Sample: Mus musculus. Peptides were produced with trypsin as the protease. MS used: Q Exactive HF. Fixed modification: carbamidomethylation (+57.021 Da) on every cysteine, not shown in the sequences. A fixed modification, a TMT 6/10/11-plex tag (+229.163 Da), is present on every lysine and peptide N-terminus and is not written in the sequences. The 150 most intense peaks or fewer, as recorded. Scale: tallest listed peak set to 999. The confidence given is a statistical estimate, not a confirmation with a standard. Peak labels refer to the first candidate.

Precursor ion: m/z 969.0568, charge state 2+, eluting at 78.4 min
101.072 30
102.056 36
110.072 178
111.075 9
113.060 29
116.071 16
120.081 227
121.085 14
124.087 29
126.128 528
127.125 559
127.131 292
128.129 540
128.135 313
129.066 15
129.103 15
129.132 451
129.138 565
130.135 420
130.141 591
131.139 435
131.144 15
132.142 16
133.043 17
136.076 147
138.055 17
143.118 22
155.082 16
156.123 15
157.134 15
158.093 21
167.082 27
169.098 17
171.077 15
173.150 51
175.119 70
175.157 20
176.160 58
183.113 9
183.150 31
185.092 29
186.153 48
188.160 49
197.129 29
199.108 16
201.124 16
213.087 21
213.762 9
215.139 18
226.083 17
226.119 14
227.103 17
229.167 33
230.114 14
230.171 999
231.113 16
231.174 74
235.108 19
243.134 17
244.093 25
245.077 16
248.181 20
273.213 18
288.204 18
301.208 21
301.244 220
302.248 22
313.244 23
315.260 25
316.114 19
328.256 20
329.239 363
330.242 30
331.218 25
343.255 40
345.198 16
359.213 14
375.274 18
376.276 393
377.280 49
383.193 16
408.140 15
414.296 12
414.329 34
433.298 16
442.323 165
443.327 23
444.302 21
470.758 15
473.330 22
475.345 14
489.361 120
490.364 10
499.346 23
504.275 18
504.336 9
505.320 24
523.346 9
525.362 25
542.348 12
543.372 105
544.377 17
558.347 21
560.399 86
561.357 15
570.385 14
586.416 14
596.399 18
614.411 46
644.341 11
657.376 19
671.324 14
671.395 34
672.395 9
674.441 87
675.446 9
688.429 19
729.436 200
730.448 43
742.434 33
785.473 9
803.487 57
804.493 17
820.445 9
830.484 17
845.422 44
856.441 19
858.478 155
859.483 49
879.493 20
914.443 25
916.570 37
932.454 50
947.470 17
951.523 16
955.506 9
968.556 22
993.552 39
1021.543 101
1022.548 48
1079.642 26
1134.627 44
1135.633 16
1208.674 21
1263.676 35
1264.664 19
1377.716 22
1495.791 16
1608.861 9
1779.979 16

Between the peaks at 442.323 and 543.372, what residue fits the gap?
Taking the difference yields 101.049, in agreement with threonine (T), residue mass 101.048.

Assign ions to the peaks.
immonium E at 102.056, tag reporter at 126.128, tag reporter at 127.125, tag reporter at 127.131, tag reporter at 128.129, tag reporter at 128.135, tag reporter at 129.132, tag reporter at 129.138, tag reporter at 130.135, tag reporter at 130.141, tag reporter at 131.139, tag reporter at 131.144, tag reporter 13C at 132.142, immonium Y at 136.076, internal IT-H2O at 197.129, internal IT at 215.139, internal EN-H2O at 226.083, tag ion at 230.171, tag ion 13C at 231.174, internal LE at 243.134, internal EN at 244.093, internal DE at 245.077, a1 at 301.244, a1 13C at 302.248, internal ADE at 316.114, b1 at 329.239, b1 13C at 330.242, y1 at 376.276, y1 13C at 377.280, internal DEY at 408.140, a2 at 414.329, b2 at 442.323, b2 13C at 443.327, y2 at 489.361, y2 13C at 490.364, b3-H2O at 525.362, b3 at 543.372, b3 13C at 544.377, y3 at 560.399, a4 at 586.416, b4-H2O at 596.399, b4 at 614.411, y4 at 674.441, y4 13C at 675.446, b5 at 729.436, y5-H2O at 785.473, y5 at 803.487, y5 13C at 804.493, a6 at 830.484, b6 at 858.478, b6 13C at 859.483, y6 at 916.570, a7 at 993.552, b7 at 1021.543, b7 13C at 1022.548, y7 at 1079.642, b8 at 1134.627, b8 13C at 1135.633, y8 at 1208.674, b9 at 1263.676, b10 at 1377.716, y11 at 1495.791, y12 at 1608.861

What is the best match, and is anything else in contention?
  VITADEYLENALK (very high, 99%)

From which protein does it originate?
Guanylate-binding protein 7 (Gbp7, Q91Z40), residues 193 to 205.

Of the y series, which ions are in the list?
y1, y2, y3, y4, y5, y6, y7, y8, y11 and y12.

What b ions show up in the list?
b1, b2, b3, b4, b5, b6, b7, b8, b9 and b10.